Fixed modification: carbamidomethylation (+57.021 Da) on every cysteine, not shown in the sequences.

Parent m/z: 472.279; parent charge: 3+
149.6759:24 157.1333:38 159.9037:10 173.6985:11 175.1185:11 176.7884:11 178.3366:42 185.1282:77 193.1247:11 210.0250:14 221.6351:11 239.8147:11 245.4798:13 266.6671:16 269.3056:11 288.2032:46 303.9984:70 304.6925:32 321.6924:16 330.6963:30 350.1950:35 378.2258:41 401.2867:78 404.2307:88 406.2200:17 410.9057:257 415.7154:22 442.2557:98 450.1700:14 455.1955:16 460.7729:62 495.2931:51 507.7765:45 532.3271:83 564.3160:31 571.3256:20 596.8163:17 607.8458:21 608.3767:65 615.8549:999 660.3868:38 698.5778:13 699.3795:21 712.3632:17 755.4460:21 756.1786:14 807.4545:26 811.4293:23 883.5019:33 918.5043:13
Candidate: AIPNVLFQMLLR
Estimated confidence: near certain, 99%
Formula: C66H111N17O15S
Monoisotopic mass: 1413.8166 Da
Matched intensity: 74%
Bond coverage: 8 of 11
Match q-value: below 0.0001
Organism: Staphylococcus aureus
Assigned peaks: y10++ (615.8549), y10+++ (410.9057), y6++ (404.2307), y4 (532.3271), y3 (401.2867), b2 (185.1282), b6 (608.3767), y7++ (460.7729), b5 (495.2931), y2 (288.2032), a2 (157.1333), y5 (660.3868), b8 (883.5019), y5++ (330.6963), y6 (807.4545), internal PNVLFQ (699.3795), b7 (755.4460), internal PNVLF (571.3256), y4++ (266.6671), y1 (175.1185)

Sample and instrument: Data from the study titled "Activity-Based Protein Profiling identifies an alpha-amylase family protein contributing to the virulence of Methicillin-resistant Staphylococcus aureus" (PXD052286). Species: Staphylococcus aureus. The sample: strain: USA300 JE2; material: cells; medium: tryptic soy agar with 100 mM MgCl2; time: 24 h growth; extract: streptavidin enrichment of probe-labelled proteins. Protein cleavage by trypsin. Instrument: LTQ Orbitrap; fragmentation: CID.